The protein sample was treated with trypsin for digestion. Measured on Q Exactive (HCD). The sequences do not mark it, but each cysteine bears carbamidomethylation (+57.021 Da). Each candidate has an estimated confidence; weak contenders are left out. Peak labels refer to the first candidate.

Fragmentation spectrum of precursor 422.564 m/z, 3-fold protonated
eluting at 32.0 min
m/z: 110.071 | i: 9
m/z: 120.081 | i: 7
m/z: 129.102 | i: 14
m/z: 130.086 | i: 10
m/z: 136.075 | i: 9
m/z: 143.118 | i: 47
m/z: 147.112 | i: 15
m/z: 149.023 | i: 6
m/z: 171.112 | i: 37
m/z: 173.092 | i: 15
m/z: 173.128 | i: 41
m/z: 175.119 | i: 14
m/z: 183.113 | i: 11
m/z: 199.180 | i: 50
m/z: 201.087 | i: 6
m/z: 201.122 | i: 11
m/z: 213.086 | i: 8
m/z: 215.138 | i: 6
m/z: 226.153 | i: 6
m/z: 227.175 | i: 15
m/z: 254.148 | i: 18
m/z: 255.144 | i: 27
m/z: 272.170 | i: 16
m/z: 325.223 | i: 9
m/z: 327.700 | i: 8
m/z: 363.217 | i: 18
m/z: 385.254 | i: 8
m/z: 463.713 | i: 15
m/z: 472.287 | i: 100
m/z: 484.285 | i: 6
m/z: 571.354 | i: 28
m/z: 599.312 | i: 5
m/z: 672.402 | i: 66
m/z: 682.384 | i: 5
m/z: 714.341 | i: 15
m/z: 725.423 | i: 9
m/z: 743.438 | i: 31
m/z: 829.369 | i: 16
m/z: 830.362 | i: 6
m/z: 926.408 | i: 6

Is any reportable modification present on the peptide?
Yes. To be listed: deamidation on N6.

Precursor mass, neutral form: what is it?
The calculation (m/z − 1.00728) × 3 returns 1264.670 Da.

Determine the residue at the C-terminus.
It is lysine (K).

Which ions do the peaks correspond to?
110.071: imm. H, 129.102: y1-H2O, 130.086: y1-NH3, 147.112: y1, 199.180: a2, 227.175: b2, 463.713: y8^2, 484.285: y4, 599.312: y5, 714.341: y6, 829.369: y7, 926.408: y8

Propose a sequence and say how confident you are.
IILPDN[+0.9840]DSHLK (0.99)

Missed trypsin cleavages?
There are none.

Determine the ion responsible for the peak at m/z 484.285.
The peak at m/z 484.285 is y4: the last 4 residues (SHLK), charge 1+.

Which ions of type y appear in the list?
y1, y4, y5, y6, y7 and y8.